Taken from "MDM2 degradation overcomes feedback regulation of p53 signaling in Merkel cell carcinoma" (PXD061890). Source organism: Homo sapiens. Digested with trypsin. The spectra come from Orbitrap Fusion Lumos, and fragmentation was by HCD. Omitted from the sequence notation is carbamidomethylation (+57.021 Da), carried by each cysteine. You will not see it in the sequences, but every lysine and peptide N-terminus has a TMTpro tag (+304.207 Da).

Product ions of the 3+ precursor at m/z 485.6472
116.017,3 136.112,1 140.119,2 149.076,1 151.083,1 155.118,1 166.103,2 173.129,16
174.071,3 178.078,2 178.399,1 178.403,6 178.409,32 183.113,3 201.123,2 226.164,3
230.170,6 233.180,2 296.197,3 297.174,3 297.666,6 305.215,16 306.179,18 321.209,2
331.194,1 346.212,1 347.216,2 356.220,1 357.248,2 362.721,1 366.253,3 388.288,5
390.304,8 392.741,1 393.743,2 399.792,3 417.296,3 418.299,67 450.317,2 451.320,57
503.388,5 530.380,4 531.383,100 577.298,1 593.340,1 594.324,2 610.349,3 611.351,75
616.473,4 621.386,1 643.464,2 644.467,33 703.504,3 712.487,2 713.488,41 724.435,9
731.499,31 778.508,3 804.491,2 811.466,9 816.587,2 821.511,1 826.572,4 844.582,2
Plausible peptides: {"LLISLCK": "leaning, 70%", "LIISLCK": "doubtful, 30%"}
Mass alone cannot separate the I and L versions.
Matched peaks for the leading candidate:
- 531.38: b2
- 611.35: y2
- 418.30: b1
- 451.32: y1
- 713.49: b4-H2O
- 644.47: b3
- 731.50: b4
- 306.18: y2^2+
- 173.13: internal IS-CO
- 305.22: tag ion
- 724.44: y3
- 811.47: y4
- 390.30: a1
- 297.67: y2-NH3^2+
- 503.39: a2
- 826.57: b5-H2O
- 616.47: a3
- 183.11: internal IS-H2O
- 703.50: a4
- 226.16: y1^2+
- 594.32: y2-NH3
- 201.12: internal IS
- 816.59: a5
- 844.58: b5
- 362.72: y3^2+
- 593.34: y2-H2O